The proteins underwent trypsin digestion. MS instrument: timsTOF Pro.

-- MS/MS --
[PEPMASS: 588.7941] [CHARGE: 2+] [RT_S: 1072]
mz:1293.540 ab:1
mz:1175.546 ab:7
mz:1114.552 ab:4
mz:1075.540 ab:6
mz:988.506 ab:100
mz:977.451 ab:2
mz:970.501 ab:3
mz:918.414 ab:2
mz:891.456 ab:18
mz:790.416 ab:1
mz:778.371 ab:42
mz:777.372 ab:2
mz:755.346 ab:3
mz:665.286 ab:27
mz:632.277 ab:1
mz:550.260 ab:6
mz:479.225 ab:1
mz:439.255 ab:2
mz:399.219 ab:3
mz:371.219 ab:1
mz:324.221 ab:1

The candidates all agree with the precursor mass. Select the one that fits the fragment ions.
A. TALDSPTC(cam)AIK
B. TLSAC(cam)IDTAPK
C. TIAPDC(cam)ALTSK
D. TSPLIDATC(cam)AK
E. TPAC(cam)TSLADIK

Option D. Series b and y, matched ions: 1 for A, 1 for B, 1 for C, 8 for D and 1 for E.

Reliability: 0.99
Fragment ions: 399.219 is b4+, 439.255 is internal-PLID, 479.225 is y4+, 550.260 is y5+, 665.286 is y6+, 778.371 is y7+, 891.456 is y8+, 970.501 is y9-H2O+, 988.506 is y9+, 1075.540 is y10+